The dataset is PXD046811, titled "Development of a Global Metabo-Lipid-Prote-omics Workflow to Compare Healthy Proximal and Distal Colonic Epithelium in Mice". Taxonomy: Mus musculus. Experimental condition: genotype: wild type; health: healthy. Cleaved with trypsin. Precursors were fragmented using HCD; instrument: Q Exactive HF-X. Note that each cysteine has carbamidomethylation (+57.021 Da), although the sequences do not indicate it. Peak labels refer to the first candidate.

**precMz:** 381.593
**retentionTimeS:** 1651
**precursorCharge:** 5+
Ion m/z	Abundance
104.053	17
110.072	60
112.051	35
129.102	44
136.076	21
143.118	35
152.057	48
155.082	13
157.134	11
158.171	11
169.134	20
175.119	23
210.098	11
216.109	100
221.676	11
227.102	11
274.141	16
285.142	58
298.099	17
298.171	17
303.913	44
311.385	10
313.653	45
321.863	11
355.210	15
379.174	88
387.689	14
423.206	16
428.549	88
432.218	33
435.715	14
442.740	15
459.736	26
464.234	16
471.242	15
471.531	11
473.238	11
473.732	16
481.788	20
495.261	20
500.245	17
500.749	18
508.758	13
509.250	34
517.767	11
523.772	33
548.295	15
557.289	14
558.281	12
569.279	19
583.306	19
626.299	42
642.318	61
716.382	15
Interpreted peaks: 175.119 y1 +R, 432.218 y3 +QE, 569.279 y4 +H, 285.142 y4++, 626.299 y5 +G, 313.653 y5++, 379.174 y6++ +M, 435.715 y7++ +I, 471.242 y8++ +A, 517.767 b9++, 500.245 b4-NH3, 387.689 b6-NH3++, 423.206 b7-NH3++, 473.238 b8-H2O++, 473.732 b8-NH3++, 508.758 b9-H2O++, 509.250 b9-NH3++, 104.053 immonium M, 110.072 immonium H, 136.076 immonium Y
Potential peptides:
1) QKYPHHATAIMGHQER (0.90)
Mods: none; Cleavages seen: 7 of 15; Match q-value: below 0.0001; Measured neutral mass: 1902.929 Da; Order not fixed by the main ion series: Q1-T8, Q14-E15